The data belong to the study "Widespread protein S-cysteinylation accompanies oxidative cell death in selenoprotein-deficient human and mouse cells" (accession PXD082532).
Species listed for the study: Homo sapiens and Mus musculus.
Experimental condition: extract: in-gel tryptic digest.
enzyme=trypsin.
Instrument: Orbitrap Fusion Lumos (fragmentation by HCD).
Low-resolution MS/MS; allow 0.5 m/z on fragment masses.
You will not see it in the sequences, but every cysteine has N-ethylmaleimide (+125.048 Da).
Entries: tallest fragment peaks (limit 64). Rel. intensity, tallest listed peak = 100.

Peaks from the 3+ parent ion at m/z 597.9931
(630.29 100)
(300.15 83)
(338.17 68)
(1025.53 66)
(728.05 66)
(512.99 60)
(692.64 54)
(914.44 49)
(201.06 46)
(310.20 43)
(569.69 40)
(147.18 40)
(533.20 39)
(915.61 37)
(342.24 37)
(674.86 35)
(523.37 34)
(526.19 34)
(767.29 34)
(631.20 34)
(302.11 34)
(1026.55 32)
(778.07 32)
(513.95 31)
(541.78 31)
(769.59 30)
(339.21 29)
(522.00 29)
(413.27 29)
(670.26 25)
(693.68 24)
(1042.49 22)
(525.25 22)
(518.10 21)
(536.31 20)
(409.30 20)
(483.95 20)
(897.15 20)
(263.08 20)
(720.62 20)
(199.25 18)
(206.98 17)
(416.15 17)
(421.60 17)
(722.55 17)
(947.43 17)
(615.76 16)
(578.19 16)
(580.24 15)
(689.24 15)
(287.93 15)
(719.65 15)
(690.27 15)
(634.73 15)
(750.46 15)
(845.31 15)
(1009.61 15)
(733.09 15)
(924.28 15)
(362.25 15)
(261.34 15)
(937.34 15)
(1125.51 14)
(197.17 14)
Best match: [-17.0265]-QLLADIIQFHPGDTLK [99%]
PTMs: cyclisation to pyroglutamate on the N-terminus
Formula: C83H130N20O24
Explained intensity: 42%
Bonds covered: 11 of 15
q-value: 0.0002
Protein match: Ras GTPase-activating-like protein IQGAP3 (IQGAP3, Q86VI3)
Position in protein: 1371-1386
Organism: Homo sapiens
Order taken from the database: Q1-L2, G12-L15
Assignments:
(630.29 100) [y6]
(300.15 83) [?]
(338.17 68) [b3]
(1025.53 66) [b9]
(728.05 66) [y13++]
(512.99 60) [?]
(692.64 54) [y12++]
(914.44 49) [y8]
(201.06 46) [?]
(310.20 43) [a3]
(569.69 40) [?]
(147.18 40) [y1]
(533.20 39) [y5]
(915.61 37) [?]
(342.24 37) [?]
(674.86 35) [?]
(523.37 34) [y14+++]
(526.19 34) [?]
(767.29 34) [y7]
(631.20 34) [y6 isotope]
(302.11 34) [?]
(1026.55 32) [b9 isotope]
(778.07 32) [?]
(513.95 31) [?]
(541.78 31) [?]
(769.59 30) [?]
(339.21 29) [?]
(522.00 29) [y9++]
(413.27 29) [?]
(670.26 25) [?]
(693.68 24) [?]
(1042.49 22) [y9]
(525.25 22) [?]
(518.10 21) [?]
(536.31 20) [?]
(409.30 20) [b4]
(483.95 20) [?]
(897.15 20) [?]
(263.08 20) [?]
(720.62 20) [?]
(199.25 18) [?]
(206.98 17) [?]
(416.15 17) [?]
(421.60 17) [?]
(722.55 17) [?]
(947.43 17) [?]
(615.76 16) [?]
(578.19 16) [y10++]
(580.24 15) [?]
(689.24 15) [?]
(287.93 15) [?]
(719.65 15) [?]
(690.27 15) [?]
(634.73 15) [y11++]
(750.46 15) [b7]
(845.31 15) [?]
(1009.61 15) [?]
(733.09 15) [?]
(924.28 15) [?]
(362.25 15) [?]
(261.34 15) [?]
(937.34 15) [?]
(1125.51 14) [?]
(197.17 14) [a2]